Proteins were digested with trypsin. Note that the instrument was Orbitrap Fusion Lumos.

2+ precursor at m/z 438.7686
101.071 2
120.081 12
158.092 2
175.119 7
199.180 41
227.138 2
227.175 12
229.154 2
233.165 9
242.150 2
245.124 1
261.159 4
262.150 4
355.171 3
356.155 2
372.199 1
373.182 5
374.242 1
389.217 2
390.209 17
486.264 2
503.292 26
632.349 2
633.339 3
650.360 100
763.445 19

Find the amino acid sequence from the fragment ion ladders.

The neutral mass is 875.523 Da for the 2+ precursor at m/z 438.7686.

y ladder, starting at 19.018 for water plus a proton, read from the C-terminus:
y1 175.119: +156.101 = R
y2 262.150: +87.031 = S
y3 390.209: +128.059 = Q
y4 503.292: +113.083 = L/I
y5 650.360: +147.068 = F
y6 763.445: +113.085 = L/I
The gap from the last y ion to the whole peptide (MH+) is 113.08, which corresponds to L/I

b ions in order from the N-terminus, measured from a proton (1.007):
b2 227.175: +226.168 = possibly L/I + L/I
b3 374.242: +147.067 = F

Peptide: LLFLQSR | calculated mass: 875.523 Da. The ladders do not distinguish L from I.

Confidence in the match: secure
Fragment annotation:
101.071  immonium Q
120.081  immonium F
158.092  y1-17
175.119  y1
199.180  a2
227.175  b2
233.165  int LF-28
242.150  int LQ
245.124  y2-17
261.159  int LF
262.150  y2
372.199  y3-18
373.182  y3-17
374.242  b3
389.217  int FLQ
390.209  y3
486.264  y4-17
503.292  y4
632.349  y5-18
633.339  y5-17
650.360  y5
763.445  y6